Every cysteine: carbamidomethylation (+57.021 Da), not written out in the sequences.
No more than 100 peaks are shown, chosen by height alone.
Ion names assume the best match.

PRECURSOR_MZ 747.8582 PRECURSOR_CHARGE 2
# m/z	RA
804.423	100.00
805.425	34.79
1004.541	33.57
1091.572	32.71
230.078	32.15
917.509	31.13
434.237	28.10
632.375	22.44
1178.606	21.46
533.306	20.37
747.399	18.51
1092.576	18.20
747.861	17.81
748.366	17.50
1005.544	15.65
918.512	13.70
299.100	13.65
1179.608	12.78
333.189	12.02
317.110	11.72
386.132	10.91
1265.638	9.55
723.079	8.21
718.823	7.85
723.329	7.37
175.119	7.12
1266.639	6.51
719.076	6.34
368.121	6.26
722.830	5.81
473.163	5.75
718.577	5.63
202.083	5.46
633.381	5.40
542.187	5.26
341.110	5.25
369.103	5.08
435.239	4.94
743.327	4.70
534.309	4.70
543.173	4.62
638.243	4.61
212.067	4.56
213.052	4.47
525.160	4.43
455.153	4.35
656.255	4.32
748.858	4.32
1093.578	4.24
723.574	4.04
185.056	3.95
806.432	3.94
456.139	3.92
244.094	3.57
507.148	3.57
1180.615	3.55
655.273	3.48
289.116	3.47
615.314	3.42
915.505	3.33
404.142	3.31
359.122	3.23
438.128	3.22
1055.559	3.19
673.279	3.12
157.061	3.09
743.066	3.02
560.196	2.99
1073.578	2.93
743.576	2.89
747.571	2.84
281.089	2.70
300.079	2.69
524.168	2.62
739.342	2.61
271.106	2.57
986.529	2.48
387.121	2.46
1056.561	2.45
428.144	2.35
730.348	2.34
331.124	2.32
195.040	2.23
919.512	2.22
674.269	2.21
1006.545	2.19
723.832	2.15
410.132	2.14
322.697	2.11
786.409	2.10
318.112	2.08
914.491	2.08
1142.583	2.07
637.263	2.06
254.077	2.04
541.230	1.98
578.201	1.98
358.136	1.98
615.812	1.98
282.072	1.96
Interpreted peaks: [(175.119, "y1"), (333.189, "y3"), (434.237, "y4"), (533.306, "y5"), (632.375, "y6"), (804.423, "y8"), (917.509, "y9"), (1004.541, "y10"), (1091.572, "y11"), (1178.606, "y12"), (1265.638, "y13"), (230.078, "b2"), (317.110, "b3"), (404.142, "b4"), (786.409, "y8-H2O"), (986.529, "y10-H2O"), (212.067, "b2-H2O"), (213.052, "b2-NH3"), (299.100, "b3-H2O"), (386.132, "b4-H2O"), (473.163, "b5-H2O"), (560.196, "b6-H2O"), (673.279, "b7-H2O"), (674.269, "b7-NH3"), (202.083, "a2"), (289.116, "a3"), (739.342, "precursor-NH3++"), (747.861, "precursor++"), (318.112, "b3 iso1"), (435.239, "y4 iso1"), (534.309, "y5 iso1"), (633.381, "y6 iso1"), (748.366, "precursor++ iso1"), (805.425, "y8 iso1"), (806.432, "y8 iso2"), (918.512, "y9 iso1"), (919.512, "y9 iso2"), (1005.544, "y10 iso1"), (1006.545, "y10 iso2"), (1092.576, "y11 iso1"), (1093.578, "y11 iso2"), (1179.608, "y12 iso1"), (1180.615, "y12 iso2"), (1266.639, "y13 iso1")]
ID: DNSSSSLGDVVTGTR, probability 0.99
Formula: C58H99N19O27; Error: +4.1 ppm; Bond coverage: 11 of 14; Taxon: Homo sapiens; Residues the ladder does not order: D1-N2, G8-D9, G13-T14

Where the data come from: The origin of the sample is Homo sapiens. Tandem mass spectra were obtained by HCD.